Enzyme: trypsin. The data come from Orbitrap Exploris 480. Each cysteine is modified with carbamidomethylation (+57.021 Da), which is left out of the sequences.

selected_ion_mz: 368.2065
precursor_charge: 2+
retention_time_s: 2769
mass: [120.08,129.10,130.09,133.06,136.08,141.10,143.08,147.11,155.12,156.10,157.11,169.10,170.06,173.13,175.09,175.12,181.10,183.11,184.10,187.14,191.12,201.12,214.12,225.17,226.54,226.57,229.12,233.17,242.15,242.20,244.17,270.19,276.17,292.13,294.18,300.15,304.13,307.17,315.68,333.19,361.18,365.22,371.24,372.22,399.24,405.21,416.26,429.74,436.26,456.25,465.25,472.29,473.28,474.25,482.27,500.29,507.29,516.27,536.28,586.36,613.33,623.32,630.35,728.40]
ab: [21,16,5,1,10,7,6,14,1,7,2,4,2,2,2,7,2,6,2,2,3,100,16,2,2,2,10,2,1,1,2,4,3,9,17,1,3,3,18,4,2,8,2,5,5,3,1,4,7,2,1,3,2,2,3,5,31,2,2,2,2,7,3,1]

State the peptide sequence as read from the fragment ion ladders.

The precursor sits at m/z 368.2065 with charge 2+, so the neutral mass is 734.398 Da.

Reading the y ions from the C-terminus, with water plus a proton (19.018) as the start:
y1 147.11: +128.09 = K
y2 294.18: +147.07 = F
y3 365.22: +71.04 = A
y4 436.26: +71.04 = A
y5 507.29: +71.03 = A
From the final y ion to the full peptide (MH+): 228.12 = a gap that may be D + L/I, or E + V (this step gives no order)

b ladder as read from the N-terminus, with a proton (1.007) as the base:
b2 229.12: +228.11 = a gap that may be D + L/I, or E + V, or M + P (this step gives no order)
b3 300.15: +71.03 = A

These steps get as far as <228.11>AAAFK, leaving the gaps open.

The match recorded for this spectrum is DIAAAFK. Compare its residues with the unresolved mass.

228.11 = DI (calculated 228.111)
The whole peptide comes to 734.396 Da, against 734.398 measured.

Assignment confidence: almost certain
Labelled peaks: 201.12 a2, 507.29 y5, 120.08 imm. F, 294.18 y2, 129.10 y1-H2O, 214.12 int. AAA, 147.11 y1, 229.12 b2, 365.22 y3, 436.26 y4, 143.08 int. AA, 130.09 y1-NH3, 276.17 y2-H2O, 300.15 b3